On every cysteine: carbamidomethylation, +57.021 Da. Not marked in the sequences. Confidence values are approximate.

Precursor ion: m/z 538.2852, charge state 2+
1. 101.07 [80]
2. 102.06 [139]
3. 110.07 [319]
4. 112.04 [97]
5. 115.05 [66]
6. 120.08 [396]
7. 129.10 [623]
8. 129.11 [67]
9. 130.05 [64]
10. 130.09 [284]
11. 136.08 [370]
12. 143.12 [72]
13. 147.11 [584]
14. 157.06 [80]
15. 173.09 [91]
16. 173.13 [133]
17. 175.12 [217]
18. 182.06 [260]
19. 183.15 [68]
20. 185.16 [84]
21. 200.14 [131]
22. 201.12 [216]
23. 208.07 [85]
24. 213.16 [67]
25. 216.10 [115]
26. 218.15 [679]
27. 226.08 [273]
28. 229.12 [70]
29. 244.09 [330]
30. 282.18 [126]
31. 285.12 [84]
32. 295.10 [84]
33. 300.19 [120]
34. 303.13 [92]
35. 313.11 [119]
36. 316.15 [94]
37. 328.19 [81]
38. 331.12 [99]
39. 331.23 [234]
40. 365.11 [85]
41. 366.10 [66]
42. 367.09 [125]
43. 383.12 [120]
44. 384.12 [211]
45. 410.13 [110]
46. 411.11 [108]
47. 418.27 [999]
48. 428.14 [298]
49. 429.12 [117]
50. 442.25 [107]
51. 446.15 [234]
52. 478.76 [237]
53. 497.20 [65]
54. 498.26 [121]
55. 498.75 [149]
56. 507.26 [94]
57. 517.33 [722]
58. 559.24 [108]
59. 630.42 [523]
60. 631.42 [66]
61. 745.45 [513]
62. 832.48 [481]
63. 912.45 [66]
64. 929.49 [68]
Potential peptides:
1) (fo)-TNSDLVSLAK - 90%
Modified residues: formylation on the N-terminus
Backbone bonds with an ion: 9 of 9
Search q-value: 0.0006
Source protein: Carbonyl reductase [NADPH] 2 (Cbr2, P08074)
Protein's organism: Mus musculus
Annotated peaks:
102.06	a1
129.10	y1-H2O
130.05	b1
130.09	y1-NH3
147.11	y1
185.16	internal LV-CO
200.14	y2-H2O
201.12	y2-NH3
213.16	internal LV
216.10	a2
218.15	y2
226.08	b2-H2O
229.12	internal DL
244.09	b2
282.18	internal LVS-H2O
300.19	internal LVS
303.13	a3
313.11	b3-H2O
316.15	internal SDL
328.19	internal DLV
331.12	b3
331.23	y3
418.27	y4
428.14	b4-H2O
429.12	b4-NH3
446.15	b4
517.33	y5
559.24	b5
745.45	y7
832.48	y8
929.49	y9-NH3

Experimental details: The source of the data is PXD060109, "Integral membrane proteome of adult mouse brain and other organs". The sample was prepared from Mus musculus. Sample details: genotype: wild type; material: lung; extract: integral membrane fraction (carbonate-extracted); time: adult. Peptides were generated by digestion with trypsin.